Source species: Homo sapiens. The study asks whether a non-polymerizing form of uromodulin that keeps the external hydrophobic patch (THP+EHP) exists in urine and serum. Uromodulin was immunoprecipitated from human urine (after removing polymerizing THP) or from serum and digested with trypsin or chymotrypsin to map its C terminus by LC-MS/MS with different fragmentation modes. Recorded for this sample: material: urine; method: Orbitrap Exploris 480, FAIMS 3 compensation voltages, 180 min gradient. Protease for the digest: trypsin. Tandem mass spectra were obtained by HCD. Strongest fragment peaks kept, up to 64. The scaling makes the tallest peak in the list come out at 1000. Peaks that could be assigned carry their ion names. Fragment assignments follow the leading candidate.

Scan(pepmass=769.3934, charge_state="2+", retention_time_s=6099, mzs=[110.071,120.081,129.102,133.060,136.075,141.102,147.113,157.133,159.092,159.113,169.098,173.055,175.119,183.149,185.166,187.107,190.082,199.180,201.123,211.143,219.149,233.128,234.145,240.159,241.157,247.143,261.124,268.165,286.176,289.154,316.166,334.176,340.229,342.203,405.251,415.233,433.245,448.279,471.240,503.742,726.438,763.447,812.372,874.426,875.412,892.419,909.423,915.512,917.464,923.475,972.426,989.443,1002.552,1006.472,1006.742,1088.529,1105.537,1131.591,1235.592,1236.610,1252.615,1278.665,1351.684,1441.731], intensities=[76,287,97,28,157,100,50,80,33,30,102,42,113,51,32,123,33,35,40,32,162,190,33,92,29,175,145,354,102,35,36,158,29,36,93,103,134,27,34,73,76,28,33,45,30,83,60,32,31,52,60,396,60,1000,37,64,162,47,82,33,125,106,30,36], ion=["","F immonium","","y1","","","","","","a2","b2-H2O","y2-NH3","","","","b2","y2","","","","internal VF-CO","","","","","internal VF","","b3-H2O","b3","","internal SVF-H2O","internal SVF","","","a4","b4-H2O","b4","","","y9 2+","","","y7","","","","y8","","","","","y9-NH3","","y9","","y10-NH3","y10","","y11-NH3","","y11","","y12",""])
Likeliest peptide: VSVFVPPRDGFFGN, 0.99
PTMs: none
Chemical formula: C73H104N18O19
Calculated mass: 1536.7725 Da
Mass error: -0.2 ppm
Matched intensity: 63%